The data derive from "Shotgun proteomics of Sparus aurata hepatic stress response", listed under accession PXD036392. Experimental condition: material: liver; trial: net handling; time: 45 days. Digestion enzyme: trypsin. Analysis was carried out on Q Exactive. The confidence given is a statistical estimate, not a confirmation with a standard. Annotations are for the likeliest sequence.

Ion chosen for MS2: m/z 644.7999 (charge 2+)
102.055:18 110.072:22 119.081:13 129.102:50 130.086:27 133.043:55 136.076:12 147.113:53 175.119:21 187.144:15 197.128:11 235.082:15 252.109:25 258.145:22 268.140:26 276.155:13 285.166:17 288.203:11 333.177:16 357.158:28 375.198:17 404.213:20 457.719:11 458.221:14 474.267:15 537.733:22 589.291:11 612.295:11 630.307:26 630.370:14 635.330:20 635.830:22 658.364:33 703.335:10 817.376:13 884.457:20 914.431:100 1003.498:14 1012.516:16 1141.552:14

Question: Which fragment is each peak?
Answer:
102.06 → immonium E
133.04 → immonium C(cam)
175.12 → y1+
187.14 → a2+
197.13 → b2-H2O+
357.16 → b3-H2O+
375.20 → y3+
457.72 → y8++
474.27 → y4+
537.73 → y9++
589.29 → y5+
703.34 → y6+
817.38 → y7+
914.43 → y8+

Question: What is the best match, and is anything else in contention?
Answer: ITC(+57.02)PNNDVAER - 99%

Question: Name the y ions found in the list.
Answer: y1, y3, y4, y5, y6, y7, y8 and y9.

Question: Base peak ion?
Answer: What appears at m/z 914.431 is y8+, namely the last 8 residues (PNNDVAER), charge 1+.

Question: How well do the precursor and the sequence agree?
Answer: Taking 644.8012 as the calculated m/z, the error equals -1.9 ppm.

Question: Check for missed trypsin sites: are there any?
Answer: No missed cleavages.